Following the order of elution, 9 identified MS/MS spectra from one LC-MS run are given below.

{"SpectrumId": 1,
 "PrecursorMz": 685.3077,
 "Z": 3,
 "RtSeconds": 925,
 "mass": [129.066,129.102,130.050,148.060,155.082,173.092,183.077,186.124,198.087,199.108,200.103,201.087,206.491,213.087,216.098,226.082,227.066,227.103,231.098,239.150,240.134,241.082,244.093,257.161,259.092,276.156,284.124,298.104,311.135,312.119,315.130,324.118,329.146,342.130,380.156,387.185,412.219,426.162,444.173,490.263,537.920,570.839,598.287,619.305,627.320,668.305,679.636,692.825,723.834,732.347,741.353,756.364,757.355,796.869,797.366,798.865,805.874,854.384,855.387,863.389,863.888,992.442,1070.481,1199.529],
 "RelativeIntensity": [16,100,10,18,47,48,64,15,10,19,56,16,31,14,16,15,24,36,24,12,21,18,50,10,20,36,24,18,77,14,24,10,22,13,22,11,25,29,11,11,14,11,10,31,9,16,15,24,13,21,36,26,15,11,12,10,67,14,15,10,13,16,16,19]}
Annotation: 129.102 y1-H2O | 741.353 y13 2+ | 619.305 y11-H2O 2+ | 756.364 y6 | 231.098 a2 | 692.825 y12 2+ | 732.347 y13-H2O 2+ | 259.092 b2 | 241.082 b2-H2O | 1070.481 y9 | 679.636 precursor-NH3 3+ | 312.119 b3-H2O | 854.384 y15-NH3 2+ | 490.263 y4 | 798.865 y14 2+ | 257.161 y2-H2O | 627.320 y5
Proposed peptide: EEAQDPEGKGEQEHSQQK (prob. 0.90)
Mods: none
Theoretical neutral mass: 2052.8985 Da
Error: +1.4 ppm
Intensity explained: 27%
Bonds covered: 8 of 17
Precursor neutral mass: 2052.901 Da

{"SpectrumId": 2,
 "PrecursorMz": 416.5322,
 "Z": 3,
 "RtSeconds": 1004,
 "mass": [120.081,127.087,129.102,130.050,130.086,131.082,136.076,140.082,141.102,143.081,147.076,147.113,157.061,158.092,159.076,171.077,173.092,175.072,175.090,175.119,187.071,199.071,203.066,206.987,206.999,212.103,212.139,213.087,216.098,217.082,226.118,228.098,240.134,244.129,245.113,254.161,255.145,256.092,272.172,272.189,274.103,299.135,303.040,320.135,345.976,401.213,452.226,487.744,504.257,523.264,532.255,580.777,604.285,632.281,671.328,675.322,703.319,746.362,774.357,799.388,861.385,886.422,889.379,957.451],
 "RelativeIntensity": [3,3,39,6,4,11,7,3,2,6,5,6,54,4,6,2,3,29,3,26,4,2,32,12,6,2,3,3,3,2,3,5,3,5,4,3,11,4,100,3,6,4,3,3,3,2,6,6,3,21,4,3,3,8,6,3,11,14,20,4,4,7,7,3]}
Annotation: 272.172 y2 | 203.066 b2 | 175.072 a2 | 175.119 y1 | 523.264 y9 2+ | 255.145 y2-NH3 | 131.082 int(AS-CO) | 886.422 y7-NH3 | 143.081 int(AA) | 487.744 y8 2+ | 274.103 b3 | 159.076 int(AS) | 452.226 y7 2+ | 671.328 y5-NH3 | 532.255 y4 | 799.388 y6-NH3 | 158.092 y1-NH3 | 187.071 int(DA) | 256.092 b3-H2O | 580.777 y10 2+ | 216.098 int(SQ) | 254.161 y2-H2O | 957.451 y8-NH3 | 401.213 y3
Proposed peptide: SDAASQRMEPR (prob. 0.99)
Mods: none
Theoretical neutral mass: 1246.5724 Da
Error: +1.9 ppm
Intensity explained: 52%
Bonds covered: 8 of 10
Precursor neutral mass: 1246.575 Da

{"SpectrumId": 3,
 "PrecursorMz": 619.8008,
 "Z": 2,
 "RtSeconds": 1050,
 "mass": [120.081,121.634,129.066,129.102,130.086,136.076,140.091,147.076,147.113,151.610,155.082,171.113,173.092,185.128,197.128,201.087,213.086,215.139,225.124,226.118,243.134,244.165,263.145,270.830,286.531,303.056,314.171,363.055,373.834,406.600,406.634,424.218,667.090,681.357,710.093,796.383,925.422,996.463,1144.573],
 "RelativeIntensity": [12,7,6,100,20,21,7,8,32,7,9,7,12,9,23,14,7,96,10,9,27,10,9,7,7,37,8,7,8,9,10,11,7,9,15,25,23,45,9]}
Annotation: 129.102 y1-H2O | 215.139 a2 | 996.463 y8 | 147.113 y1 | 243.134 b2 | 796.383 y6 | 925.422 y7 | 136.076 Y immonium | 130.086 y1-NH3 | 201.087 int(AE) | 173.092 int(AE-CO) | 424.218 y3 | 225.124 b2-H2O | 185.128 int(LA) | 681.357 y5 | 314.171 b3
Proposed peptide: ELAEDKENYK (prob. 0.99)
Mods: none
Theoretical neutral mass: 1237.5826 Da
Error: +3.5 ppm
Intensity explained: 66%
Bonds covered: 6 of 9
Precursor neutral mass: 1237.587 Da

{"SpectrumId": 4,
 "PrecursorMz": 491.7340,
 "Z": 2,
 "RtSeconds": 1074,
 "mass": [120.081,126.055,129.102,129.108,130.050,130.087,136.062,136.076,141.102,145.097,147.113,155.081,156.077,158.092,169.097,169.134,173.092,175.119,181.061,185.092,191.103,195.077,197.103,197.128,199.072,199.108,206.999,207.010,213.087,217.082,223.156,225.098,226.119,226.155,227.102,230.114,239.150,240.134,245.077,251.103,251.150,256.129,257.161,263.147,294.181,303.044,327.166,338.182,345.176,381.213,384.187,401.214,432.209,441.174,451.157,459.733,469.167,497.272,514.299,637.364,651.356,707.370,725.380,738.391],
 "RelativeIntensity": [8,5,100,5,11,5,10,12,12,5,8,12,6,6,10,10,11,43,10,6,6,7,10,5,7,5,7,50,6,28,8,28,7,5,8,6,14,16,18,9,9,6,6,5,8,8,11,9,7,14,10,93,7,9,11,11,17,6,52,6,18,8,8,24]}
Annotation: 401.214 y3 | 514.299 y4 | 175.119 y1 | 217.082 a2 | 738.391 y6 | 245.077 b2 | 651.356 y5 | 469.167 b4 | 451.157 b4-H2O | 384.187 y3-NH3 | 441.174 a4 | 338.182 int(SHL) | 158.092 y1-NH3 | 497.272 y4-NH3
Proposed peptide: DESHLPER (prob. 0.99)
Mods: none
Theoretical neutral mass: 981.4516 Da
Error: +1.9 ppm
Intensity explained: 38%
Bonds covered: 5 of 7
Precursor neutral mass: 981.453 Da

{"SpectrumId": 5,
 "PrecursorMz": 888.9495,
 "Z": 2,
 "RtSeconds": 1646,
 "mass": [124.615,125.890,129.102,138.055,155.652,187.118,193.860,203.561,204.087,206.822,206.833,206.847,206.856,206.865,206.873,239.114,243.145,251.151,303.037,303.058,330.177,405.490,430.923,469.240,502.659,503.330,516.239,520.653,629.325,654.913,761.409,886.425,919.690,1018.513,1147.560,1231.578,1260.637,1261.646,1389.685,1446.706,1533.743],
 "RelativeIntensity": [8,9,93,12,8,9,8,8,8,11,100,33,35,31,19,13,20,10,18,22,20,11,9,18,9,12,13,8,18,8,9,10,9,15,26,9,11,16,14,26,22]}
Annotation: 129.102 y1-H2O | 1147.560 y9 | 1446.706 y12 | 1533.743 y13 | 243.145 b3 | 330.177 b4 | 629.325 b7 | 1261.646 y10 isotope | 1018.513 y8 | 1389.685 y11 | 516.239 b6 | 503.330 y4 | 1260.637 y10 | 886.425 b9 | 761.409 y6
Proposed peptide: GGKSGELEQEEERLSK isolated at M+1 (prob. 0.99)
Mods: none
Theoretical neutral mass: 1774.8697 Da
Intensity explained: 43%
Bonds covered: 9 of 15
Precursor neutral mass: 1775.884 Da (M+1 peak)

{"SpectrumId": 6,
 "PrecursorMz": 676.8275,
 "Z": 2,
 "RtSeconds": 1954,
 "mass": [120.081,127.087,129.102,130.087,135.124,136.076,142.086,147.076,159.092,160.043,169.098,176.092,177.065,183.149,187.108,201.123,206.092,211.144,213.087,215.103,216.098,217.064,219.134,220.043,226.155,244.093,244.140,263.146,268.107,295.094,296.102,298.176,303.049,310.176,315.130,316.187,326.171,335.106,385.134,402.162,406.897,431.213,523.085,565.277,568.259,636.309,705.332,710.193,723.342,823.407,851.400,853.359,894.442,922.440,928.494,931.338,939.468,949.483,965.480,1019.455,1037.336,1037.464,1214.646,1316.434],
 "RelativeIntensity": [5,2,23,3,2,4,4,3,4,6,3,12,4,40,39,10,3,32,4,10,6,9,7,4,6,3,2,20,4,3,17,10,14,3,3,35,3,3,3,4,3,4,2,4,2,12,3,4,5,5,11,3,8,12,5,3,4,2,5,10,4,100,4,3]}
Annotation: 1037.464 b10 | 316.187 y3 | 636.309 b6 | 922.440 b9 | 851.400 b8 | 201.123 y2-H2O | 298.176 y3-H2O | 1019.455 b10-H2O | 894.442 a9 | 219.134 y2 | 823.407 a8 | 723.342 b7 | 120.081 F immonium | 431.213 y4 | 565.277 b5 | 402.162 int(SQAD) | 705.332 b7-H2O | 326.171 int(DPL) | 315.130 int(QAD) | 244.140 b2
Proposed peptide: SRSFSASQADPLS (prob. 0.99)
Mods: none
Theoretical neutral mass: 1351.6368 Da
Error: +2.7 ppm
Intensity explained: 43%
Bonds covered: 8 of 12
Precursor neutral mass: 1351.640 Da

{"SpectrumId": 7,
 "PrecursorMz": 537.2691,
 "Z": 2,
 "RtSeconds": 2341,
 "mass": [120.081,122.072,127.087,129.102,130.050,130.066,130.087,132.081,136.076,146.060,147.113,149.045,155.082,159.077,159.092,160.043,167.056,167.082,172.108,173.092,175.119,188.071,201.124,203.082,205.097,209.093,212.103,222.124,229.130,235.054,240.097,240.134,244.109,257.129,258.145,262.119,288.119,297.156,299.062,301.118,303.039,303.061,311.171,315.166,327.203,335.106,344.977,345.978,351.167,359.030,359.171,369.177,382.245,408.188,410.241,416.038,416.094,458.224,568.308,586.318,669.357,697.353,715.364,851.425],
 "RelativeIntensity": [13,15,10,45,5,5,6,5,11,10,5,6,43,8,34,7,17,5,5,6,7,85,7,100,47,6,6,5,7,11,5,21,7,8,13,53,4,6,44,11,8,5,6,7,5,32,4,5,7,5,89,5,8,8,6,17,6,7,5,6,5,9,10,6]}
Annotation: 359.171 y3 | 262.119 y2 | 205.097 y1 | 159.092 W immonium | 240.134 b2-H2O | 258.145 b2 | 715.364 b7 | 697.353 b7-H2O | 315.166 b3 | 244.109 y2-H2O | 297.156 b3-H2O | 410.241 b4-H2O | 586.318 b6 | 851.425 b9-H2O | 568.308 b6-H2O | 288.119 int(SAE)
Proposed peptide: EKGLSAEPGW (prob. 0.99)
Mods: none
Theoretical neutral mass: 1072.5189 Da
Error: +4.4 ppm
Intensity explained: 33%
Bonds covered: 6 of 9
Precursor neutral mass: 1072.524 Da

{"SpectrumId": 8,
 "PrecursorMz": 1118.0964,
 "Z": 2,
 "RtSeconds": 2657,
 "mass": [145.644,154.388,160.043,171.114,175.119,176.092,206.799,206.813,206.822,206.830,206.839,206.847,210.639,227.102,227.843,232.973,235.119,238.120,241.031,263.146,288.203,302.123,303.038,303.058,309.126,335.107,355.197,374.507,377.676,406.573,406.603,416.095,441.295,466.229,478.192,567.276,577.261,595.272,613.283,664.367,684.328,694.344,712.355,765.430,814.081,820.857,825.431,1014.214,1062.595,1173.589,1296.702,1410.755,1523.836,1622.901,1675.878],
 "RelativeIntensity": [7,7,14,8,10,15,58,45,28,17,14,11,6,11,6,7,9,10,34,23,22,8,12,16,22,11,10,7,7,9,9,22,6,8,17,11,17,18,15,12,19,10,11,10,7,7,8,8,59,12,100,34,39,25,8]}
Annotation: 1296.702 y11 | 1062.595 y9 | 1523.836 y13 | 1410.755 y12 | 1622.901 y14 | 288.203 y2 | 595.272 b6-H2O | 613.283 b6 | 1173.589 b11 | 712.355 b7 | 175.119 y1 | 765.430 y6 | 694.344 b7-H2O | 355.197 int(GPTV) | 825.431 b8
Proposed peptide: EEGPTVVLNPHPSLGYKEIR (prob. 0.90)
Mods: none
Theoretical neutral mass: 2234.1695 Da
Error: +3.9 ppm
Intensity explained: 40%
Bonds covered: 8 of 19
Precursor neutral mass: 2234.178 Da

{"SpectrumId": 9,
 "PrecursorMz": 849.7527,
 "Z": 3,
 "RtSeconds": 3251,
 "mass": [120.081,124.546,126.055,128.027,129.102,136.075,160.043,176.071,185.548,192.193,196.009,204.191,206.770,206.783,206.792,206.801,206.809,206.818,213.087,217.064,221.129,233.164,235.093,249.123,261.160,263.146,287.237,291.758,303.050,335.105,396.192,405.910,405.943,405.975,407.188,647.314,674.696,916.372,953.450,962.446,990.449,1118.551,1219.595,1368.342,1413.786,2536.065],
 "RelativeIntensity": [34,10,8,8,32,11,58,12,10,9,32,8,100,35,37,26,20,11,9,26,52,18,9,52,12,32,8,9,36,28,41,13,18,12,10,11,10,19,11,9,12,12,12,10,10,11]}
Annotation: 249.123 b2 | 221.129 a2 | 396.192 b3 | 120.081 F immonium | 1219.595 y10 | 990.449 y8 | 1118.551 y9 | 953.450 y18-H2O 2+ | 647.314 y5 | 962.446 y18 2+
Proposed peptide: TFFLLGTTSSAAETKEVDQESQR isolated at M+2 (prob. 0.90)
Mods: none
Theoretical neutral mass: 2544.2344 Da
Intensity explained: 25%
Bonds covered: 7 of 22
Precursor neutral mass: 2546.236 Da (M+2 peak)

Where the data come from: Sampled organism(s): Homo sapiens. Recorded for this sample: material: organoid conditioned medium; treatment: forskolin; dose: 10 µM; time: 24 h secretion after 5 days differentiation; extract: 10 kDa filtrate, endogenous peptides. The protease used was trypsin. Acquisition: HCD on Q Exactive HF.